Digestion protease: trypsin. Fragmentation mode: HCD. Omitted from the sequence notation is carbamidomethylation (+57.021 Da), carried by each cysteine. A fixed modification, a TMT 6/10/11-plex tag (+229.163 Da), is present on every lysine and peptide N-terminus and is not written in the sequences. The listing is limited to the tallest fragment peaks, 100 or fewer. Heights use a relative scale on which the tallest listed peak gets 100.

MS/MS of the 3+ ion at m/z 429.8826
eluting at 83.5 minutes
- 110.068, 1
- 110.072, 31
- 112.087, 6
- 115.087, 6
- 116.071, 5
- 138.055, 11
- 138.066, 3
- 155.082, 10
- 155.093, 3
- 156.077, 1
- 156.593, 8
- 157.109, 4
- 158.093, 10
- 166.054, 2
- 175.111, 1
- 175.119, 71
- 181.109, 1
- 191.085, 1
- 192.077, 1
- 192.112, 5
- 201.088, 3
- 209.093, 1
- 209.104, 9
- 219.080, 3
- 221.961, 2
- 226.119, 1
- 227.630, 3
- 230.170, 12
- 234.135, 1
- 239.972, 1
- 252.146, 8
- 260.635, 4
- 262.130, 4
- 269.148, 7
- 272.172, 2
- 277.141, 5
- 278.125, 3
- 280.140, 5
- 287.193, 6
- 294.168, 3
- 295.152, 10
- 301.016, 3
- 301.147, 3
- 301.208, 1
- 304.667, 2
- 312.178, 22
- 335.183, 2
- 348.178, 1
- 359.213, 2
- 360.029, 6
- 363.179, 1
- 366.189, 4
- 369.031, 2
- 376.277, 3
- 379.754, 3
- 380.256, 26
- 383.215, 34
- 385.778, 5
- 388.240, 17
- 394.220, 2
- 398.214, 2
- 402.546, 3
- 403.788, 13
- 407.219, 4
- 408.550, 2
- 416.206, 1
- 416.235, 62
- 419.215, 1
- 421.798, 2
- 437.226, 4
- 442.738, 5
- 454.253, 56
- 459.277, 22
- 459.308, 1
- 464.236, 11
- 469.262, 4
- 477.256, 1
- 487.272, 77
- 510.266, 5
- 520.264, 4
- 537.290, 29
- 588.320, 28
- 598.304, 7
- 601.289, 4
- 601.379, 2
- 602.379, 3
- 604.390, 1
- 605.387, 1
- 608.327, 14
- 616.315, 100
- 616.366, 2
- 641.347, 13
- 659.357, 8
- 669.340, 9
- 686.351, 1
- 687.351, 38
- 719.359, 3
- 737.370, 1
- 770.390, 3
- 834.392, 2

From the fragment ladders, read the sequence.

Precursor neutral mass is 1286.626 Da (m/z 429.8826, charge state 3+).

With water plus a proton (19.018) as the starting point, the y ladder from the C-terminus reads:
y1 175.119: +156.101 = R
y2 312.178: +137.059 = H
y3 383.215: +71.037 = A
y4 454.253: +71.038 = A
y5 601.289: +147.036 = M(+15.99)
From the last y ion up to MH+: 686.34 = a gap (residues unknown)

The b series is read from the N-terminus and starts from a proton (1.007):
b1 287.193: +286.186 = G with the terminal +229.16
b2 416.235: +129.042 = E
b3 487.272: +71.037 = A
b4 616.315: +129.043 = E
b5 687.351: +71.036 = A
b6 834.392: +147.041 = M(+15.99)

Peptide matched to the spectrum: GEAEAM(+15.99)AAHR, computed mass 1286.624 Da.

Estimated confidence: very high, 99%
Fragment matches: 175.119 y1; 312.178 y2; 156.593 y2++; 383.215 y3; 192.112 y3++; 454.253 y4; 227.630 y4++; 601.289 y5; 301.147 y5++; 287.193 b1; 416.235 b2; 487.272 b3; 616.315 b4; 687.351 b5; 834.392 b6; 157.109 y1-H2O; 158.093 y1-NH3; 294.168 y2-H2O; 295.152 y2-NH3; 366.189 y3-NH3; 437.226 y4-NH3; 537.290 y5-CH4SO; 269.148 y5-CH4SO++; 608.327 y6-CH4SO; 737.370 y7-CH4SO; 469.262 b3-H2O; 598.304 b4-H2O; 669.340 b5-H2O; 770.390 b6-CH4SO; 388.240 a2; 459.277 a3; 588.320 a4; 659.357 a5; 408.550 prec-CH4SO+++; 181.109 int AH-CO; 191.085 int AM(+15.99)-CO; 201.088 int EA; 209.104 int AH; 219.080 int AM(+15.99); 280.140 int AAH; 110.072 immonium H; 112.087 immonium R-NH3; 230.170 cleaved tag